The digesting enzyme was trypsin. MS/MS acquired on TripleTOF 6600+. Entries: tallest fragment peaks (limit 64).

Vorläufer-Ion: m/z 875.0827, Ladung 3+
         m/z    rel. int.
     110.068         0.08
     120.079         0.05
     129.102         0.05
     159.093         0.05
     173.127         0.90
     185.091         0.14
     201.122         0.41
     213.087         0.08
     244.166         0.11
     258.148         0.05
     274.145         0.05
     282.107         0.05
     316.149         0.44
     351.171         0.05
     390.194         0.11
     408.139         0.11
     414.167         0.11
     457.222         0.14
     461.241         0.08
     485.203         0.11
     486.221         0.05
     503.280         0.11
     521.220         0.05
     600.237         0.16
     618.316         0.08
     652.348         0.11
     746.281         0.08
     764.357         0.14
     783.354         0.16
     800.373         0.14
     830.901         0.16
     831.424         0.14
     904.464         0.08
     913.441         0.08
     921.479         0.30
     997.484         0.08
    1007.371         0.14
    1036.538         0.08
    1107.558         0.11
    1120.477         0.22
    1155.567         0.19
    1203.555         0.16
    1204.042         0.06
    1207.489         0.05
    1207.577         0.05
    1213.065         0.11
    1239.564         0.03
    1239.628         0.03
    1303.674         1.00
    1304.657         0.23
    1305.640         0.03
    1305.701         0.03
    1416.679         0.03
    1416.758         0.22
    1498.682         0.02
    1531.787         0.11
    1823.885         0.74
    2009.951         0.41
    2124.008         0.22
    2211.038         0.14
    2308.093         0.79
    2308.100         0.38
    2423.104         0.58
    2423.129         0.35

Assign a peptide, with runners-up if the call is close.
TVDPSNWYEDIPVADFRDINEK
Match confidence: 0.99
Other candidates: none

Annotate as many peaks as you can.
120.079	immonium F
129.102	y1-H2O
159.093	immonium W
173.127	a2
185.091	int PS
201.122	b2
213.087	int DP
258.148	y2-H2O
316.149	b3
390.194	y3
408.139	int YED
461.241	y7^2+
503.280	y4
618.316	y5
652.348	y11^2+
800.373	b7
830.901	y14^2+
904.464	y7-NH3
921.479	y7
1107.558	y9
1203.555	y20-NH3^2+
1207.489	b10
1303.674	y11
1416.758	y12
1498.682	b13-H2O
1531.787	y13
1823.885	y15
2009.951	y16
2124.008	y17
2211.038	y18
2308.093	y19
2423.104	y20

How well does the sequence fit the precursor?
From the calculated m/z, 875.0819, an error of +0.9 ppm follows.